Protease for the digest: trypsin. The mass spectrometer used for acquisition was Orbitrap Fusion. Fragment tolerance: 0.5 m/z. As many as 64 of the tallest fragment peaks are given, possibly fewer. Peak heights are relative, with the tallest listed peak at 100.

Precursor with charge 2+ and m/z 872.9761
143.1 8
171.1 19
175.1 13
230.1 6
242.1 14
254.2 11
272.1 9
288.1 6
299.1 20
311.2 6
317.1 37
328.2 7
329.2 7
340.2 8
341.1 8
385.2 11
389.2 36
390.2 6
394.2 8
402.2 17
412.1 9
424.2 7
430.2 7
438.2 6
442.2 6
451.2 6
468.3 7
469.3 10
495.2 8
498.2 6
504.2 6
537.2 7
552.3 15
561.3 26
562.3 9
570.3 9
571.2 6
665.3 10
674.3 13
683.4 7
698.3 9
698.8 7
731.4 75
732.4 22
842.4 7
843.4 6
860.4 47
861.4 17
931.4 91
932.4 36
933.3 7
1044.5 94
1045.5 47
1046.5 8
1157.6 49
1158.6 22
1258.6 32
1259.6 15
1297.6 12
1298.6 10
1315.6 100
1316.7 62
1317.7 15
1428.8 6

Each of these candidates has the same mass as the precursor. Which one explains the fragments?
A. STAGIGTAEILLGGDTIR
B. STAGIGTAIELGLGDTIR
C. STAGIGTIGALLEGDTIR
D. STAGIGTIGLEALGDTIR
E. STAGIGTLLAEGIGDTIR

Option E: STAGIGTLLAEGIGDTIR.

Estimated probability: 0.99
Annotated peaks:
* 175.1 = y1 +R
* 288.1 = y2 +I
* 389.2 = y3 +T
* 504.2 = y4 +D
* 561.3 = y5 +G
* 674.3 = y6 +I
* 731.4 = y7 +G
* 860.4 = y8 +E
* 931.4 = y9 +A
* 1044.5 = y10 +L
* 1157.6 = y11 +L
* 1258.6 = y12 +T
* 1315.6 = y13 +G
* 1428.8 = y14 +I
* 317.1 = b4
* 430.2 = b5 +I
* 842.4 = y8-H2O
* 1297.6 = y13-H2O
* 171.1 = b2-H2O
* 242.1 = b3-H2O
* 299.1 = b4-H2O
* 412.1 = b5-H2O
* 469.3 = b6-H2O
* 570.3 = b7-H2O
* 683.4 = b8-H2O
* 402.2 = a5
* 390.2 = y3 13C
* 562.3 = y5 13C
* 732.4 = y7 13C
* 861.4 = y8 13C
* 932.4 = y9 13C
* 1045.5 = y10 13C
* 1158.6 = y11 13C
* 1259.6 = y12 13C
* 1316.7 = y13 13C